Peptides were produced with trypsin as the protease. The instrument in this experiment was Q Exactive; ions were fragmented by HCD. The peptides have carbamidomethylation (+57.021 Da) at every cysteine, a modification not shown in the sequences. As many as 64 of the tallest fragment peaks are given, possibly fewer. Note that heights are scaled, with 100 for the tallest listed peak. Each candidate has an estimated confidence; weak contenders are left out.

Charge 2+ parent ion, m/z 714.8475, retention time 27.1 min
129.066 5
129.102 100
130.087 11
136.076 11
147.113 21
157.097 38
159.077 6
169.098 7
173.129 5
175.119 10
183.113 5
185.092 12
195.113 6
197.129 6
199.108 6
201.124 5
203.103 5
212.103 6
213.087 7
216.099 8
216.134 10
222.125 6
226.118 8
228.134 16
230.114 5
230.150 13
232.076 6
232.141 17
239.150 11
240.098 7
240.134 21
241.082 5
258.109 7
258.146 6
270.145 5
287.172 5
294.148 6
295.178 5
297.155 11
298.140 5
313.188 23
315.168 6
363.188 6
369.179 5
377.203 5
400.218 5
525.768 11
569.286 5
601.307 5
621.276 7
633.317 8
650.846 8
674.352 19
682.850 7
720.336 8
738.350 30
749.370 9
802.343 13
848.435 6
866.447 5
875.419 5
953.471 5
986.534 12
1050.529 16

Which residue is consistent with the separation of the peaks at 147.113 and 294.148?
It works out to 147.035, which fits methionine (M) with oxidation (residue mass 147.035).

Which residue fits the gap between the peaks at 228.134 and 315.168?
The gap equals 87.034 and corresponds to serine (S), which has a residue mass of 87.032.

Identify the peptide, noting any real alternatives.
1. VGASPSKPYM[Oxidation]TM[Oxidation]K	very high, 99%

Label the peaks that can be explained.
147.113: y1 | 294.148: y2 | 802.343: y6 | 157.097: b2 | 228.134: b3 | 315.168: b4 | 130.087: y1-NH3 | 230.150: y2-CH4SO | 738.350: y6-CH4SO | 866.447: y7-CH4SO | 953.471: y8-CH4SO | 1050.529: y9-CH4SO | 297.155: b4-H2O | 129.102: a2 | 287.172: a4 | 682.850: p-CH4SO++ | 216.099: int GAS | 295.178: int PSK-H2O | 313.188: int PSK | 400.218: int SPSK | 720.336: int PSKPYM[Oxidation] | 136.076: imm(Y)

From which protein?
Outer membrane hemin-binding protein A (TDE_2056, Q73L10), residues 315 to 327.

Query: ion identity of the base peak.
At m/z 129.102: a2, corresponding to the first 2 residues (VG), charge 1+, minus CO.

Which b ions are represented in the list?
b2, b3 and b4.